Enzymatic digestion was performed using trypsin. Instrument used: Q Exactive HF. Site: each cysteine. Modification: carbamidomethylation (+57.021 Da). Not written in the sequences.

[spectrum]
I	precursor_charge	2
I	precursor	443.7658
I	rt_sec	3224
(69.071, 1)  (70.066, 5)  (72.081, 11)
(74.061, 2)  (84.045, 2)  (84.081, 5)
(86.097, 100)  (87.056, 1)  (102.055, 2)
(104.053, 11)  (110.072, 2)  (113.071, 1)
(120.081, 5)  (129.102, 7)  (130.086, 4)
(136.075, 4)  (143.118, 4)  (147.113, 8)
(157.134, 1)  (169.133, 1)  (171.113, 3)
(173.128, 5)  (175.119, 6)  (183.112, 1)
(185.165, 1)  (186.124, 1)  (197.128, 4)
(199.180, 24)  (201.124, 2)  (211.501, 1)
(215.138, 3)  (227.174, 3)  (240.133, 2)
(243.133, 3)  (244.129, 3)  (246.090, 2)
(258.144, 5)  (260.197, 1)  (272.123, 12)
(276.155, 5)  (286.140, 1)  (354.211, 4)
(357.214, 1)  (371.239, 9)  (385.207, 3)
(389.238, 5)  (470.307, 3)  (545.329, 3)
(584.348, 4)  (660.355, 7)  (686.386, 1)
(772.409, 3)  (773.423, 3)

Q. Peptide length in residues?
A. A total of 8 residues.

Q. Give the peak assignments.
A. [(147.11, "y1 +K"), (276.16, "y2 +E"), (389.24, "y3 +L"), (545.33, "y5 +GV"), (660.36, "y6 +D"), (227.17, "b2 +LI"), (129.10, "y1-H2O"), (130.09, "y1-NH3"), (258.14, "y2-H2O"), (199.18, "a2"), (215.14, "int(LE-CO)"), (243.13, "int(LE)"), (272.12, "int(DGV)"), (286.14, "int(IDG)"), (385.21, "int(IDGV)"), (72.08, "imm. V"), (84.05, "imm. E-H2O"), (84.08, "imm. K-NH3"), (86.10, "imm. L/I"), (102.06, "imm. E")]

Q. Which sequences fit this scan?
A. LIDGVLEK
Confidence: high
Close rivals: n/a

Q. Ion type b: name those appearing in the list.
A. b2.

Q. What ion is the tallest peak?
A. mz=86.097; ion=imm. L/I; description=the immonium ion of leucine or isoleucine